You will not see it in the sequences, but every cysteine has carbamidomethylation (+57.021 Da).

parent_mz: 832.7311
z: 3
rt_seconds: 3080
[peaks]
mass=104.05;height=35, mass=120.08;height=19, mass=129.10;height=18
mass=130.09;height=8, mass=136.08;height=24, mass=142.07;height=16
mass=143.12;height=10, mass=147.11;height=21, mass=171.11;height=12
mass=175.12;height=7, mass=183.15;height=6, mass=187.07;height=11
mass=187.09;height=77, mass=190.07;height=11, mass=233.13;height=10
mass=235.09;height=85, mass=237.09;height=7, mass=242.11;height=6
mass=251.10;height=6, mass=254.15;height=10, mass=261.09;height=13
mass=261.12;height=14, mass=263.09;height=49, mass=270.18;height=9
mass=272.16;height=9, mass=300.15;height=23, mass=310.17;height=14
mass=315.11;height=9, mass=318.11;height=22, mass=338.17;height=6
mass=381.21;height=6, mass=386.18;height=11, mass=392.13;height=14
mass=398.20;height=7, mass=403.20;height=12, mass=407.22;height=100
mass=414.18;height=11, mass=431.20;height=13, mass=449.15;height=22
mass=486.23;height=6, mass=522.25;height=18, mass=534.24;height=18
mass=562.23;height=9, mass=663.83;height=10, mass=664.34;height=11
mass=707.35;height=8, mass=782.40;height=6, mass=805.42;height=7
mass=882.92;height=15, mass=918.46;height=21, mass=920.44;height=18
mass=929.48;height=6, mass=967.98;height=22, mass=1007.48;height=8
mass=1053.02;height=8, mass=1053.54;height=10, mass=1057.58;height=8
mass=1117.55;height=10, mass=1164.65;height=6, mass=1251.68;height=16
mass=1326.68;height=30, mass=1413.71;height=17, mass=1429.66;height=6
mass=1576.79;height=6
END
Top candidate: MMEGIVATSYSPGDKFFIDPYK
Confidence in the match: 99%
Elemental formula: C115H170N24O34S2
Backbone bonds with an ion: 16 of 21
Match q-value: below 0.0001
Measured neutral mass: 2495.171 Da
Residues whose order the peaks leave open: T8-S9, P12-D14, F17-I18
Interpreted peaks: 147.11 y1+, 310.17 y2+, 407.22 y3+, 522.25 y4+, 782.40 y6+, 929.48 y7+, 1057.58 y8+, 1326.68 y11+, 663.83 y11++, 1413.71 y12+, 707.35 y12++, 1576.79 y13+, 882.92 y15++, 918.46 y16++, 967.98 y17++, 1053.02 y19++, 1117.55 y20++, 263.09 b2+, 392.13 b3+, 449.15 b4+, 562.23 b5+, 920.44 b9+, 129.10 y1-H2O+, 130.09 y1-NH3+, 235.09 a2+, 534.24 a5+, 143.12 int(GI-CO), 171.11 int(GI), 187.07 int(EG), 233.13 int(PY-CO), 242.11 int(SPG), 251.10 int(SY), 254.15 int(VAT-H2O), 261.09 int(ME), 261.12 int(PY), 270.18 int(GIV), 272.16 int(VAT), 300.15 int(EGI), 318.11 int(MEG), 398.20 int(PGDK), 431.20 int(MEGI), 104.05 M immonium, 120.08 F immonium, 136.08 Y immonium, 664.34 y11++ iso1

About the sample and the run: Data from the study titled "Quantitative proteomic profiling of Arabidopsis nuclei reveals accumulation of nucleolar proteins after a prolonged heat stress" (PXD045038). This one is from Arabidopsis thaliana. Recorded for this sample: strain: Col-0; material: seedling nuclei; time: 15-day-old seedlings; medium: MS medium with 1% sucrose; extract: nuclear protein extract. The digest was prepared with trypsin. Acquired on Q Exactive Plus.